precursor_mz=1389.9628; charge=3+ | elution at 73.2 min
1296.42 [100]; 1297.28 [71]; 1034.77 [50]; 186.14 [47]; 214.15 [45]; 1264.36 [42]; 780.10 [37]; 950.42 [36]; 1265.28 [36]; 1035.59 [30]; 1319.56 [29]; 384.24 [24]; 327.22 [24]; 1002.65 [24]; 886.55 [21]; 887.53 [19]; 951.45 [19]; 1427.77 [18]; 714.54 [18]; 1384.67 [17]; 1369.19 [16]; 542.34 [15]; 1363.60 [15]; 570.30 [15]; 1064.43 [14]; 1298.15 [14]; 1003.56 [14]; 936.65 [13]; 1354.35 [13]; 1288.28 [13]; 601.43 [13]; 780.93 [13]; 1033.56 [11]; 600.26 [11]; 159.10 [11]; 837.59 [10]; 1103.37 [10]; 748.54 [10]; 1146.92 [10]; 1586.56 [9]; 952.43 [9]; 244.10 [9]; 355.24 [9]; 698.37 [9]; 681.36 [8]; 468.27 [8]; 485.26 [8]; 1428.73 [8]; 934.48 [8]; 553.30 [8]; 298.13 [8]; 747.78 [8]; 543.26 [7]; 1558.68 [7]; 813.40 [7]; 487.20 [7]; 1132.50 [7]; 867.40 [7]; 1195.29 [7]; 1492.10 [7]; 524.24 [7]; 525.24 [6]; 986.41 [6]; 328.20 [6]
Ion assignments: 950.42 y9, 1064.43 y10 +N, 601.43 y11 2+ +H, 714.54 y13 2+ +PE, 1558.68 y14 +M, 780.10 y14 2+, 837.59 y15 2+ +D, 936.65 y17 2+ +VV, 1034.77 y19 2+ +PV, 1103.37 y20 2+ +H, 1146.92 y21 2+ +S, 1296.42 y24 2+ +PTT, 1492.10 y27 2+ +EFD, 214.15 b2 +NV, 327.22 b3 +L, 384.24 b4 +G, 570.30 b5 +W, 698.37 b6 +Q, 813.40 b7 +D, 1288.28 b36 3+, 553.30 b5-NH3, 681.36 b6-NH3, 867.40 b8-NH3, 186.14 a2, 542.34 a5, 159.10 imm(W), 951.45 y9 M+1
Peptide: NVLGWQDANSTEFDPTTSHPVVVDMPEHNPGQM[Oxidation]GGTMR
ID confidence: 65%
Next best: NVLGWQDANSTEFDPTTSHPVVVDMPEHNPGQMGGTM[Oxidation]R, 30%
Protein match: CTP synthase 1 (CTPS1, P17812)
Residues: 412-449

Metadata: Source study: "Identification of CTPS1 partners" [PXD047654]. Derived from Homo sapiens. The sample: strain: HEK293T; material: cells; extract: GFP-Trap immunoprecipitate, on-bead tryptic digest. The digestion used trypsin. The fragmentation method was HCD, and the measurements were made on Orbitrap Fusion. Fragment m/z values are accurate only to about 0.5.